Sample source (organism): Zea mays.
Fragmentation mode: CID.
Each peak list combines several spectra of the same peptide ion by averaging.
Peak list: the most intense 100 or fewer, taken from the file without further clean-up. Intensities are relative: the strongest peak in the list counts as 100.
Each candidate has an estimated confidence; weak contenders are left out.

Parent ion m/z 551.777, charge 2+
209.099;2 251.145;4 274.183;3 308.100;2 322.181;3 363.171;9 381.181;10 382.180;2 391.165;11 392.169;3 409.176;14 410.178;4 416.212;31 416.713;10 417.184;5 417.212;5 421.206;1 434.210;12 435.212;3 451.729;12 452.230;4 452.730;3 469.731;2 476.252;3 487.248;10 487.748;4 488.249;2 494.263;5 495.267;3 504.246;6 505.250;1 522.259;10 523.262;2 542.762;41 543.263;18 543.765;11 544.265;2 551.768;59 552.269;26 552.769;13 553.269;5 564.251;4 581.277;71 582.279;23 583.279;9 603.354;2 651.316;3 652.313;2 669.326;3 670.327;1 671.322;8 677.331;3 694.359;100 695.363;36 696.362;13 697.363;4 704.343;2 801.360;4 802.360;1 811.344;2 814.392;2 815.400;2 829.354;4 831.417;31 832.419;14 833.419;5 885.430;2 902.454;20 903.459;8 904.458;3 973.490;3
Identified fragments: 274.183 y2; 434.210 y3; 581.277 y4; 694.359 y5; 831.417 y6; 416.212 y6^2+; 902.454 y7; 451.729 y7^2+; 973.490 y8; 487.248 y8^2+; 409.176 b4; 522.259 b5; 669.326 b6; 829.354 b7; 417.184 y3-NH3; 564.251 y4-NH3; 677.331 y5-NH3; 814.392 y6-NH3; 885.430 y7-NH3; 391.165 b4-H2O; 504.246 b5-H2O; 651.316 b6-H2O; 811.344 b7-H2O; 381.181 a4; 494.263 a5; 801.360 a7; 542.762 precursor-H2O^2+; 551.768 precursor^2+; 209.099 internal AH; 251.145 internal HL; 308.100 internal FC[Carbamidomethyl]; 322.181 internal AHL; 382.180 a4 M+1; 392.169 b4-H2O M+1; 410.178 b4 M+1; 416.713 y6^2+ M+1; 417.212 y6^2+ M+2; 435.212 y3 M+1; 452.230 y7^2+ M+1; 452.730 y7^2+ M+2; 487.748 y8^2+ M+1; 488.249 y8^2+ M+2; 495.267 a5 M+1; 505.250 b5-H2O M+1; 523.262 b5 M+1; 543.263 precursor-H2O^2+ M+1; 543.765 precursor-H2O^2+ M+2; 544.265 precursor-H2O^2+ M+3; 552.269 precursor^2+ M+1; 552.769 precursor^2+ M+2; 553.269 precursor^2+ M+3; 582.279 y4 M+1; 583.279 y4 M+2; 652.313 b6-H2O M+1; 670.327 b6 M+1; 695.363 y5 M+1; 696.362 y5 M+2; 697.363 y5 M+3; 802.360 a7 M+1; 815.400 y6-NH3 M+1; 832.419 y6 M+1; 833.419 y6 M+2; 903.459 y7 M+1; 904.458 y7 M+2
Possible identities:
#1 EAAHLFC[Carbamidomethyl]VR (secure)
PTMs: carbamidomethylation on C7; Elemental formula: C48H75N15O13S; Monoisotopic mass: 1101.5389 Da; Bond coverage: 7 of 8; Order not fixed by the main ion series: V8-R9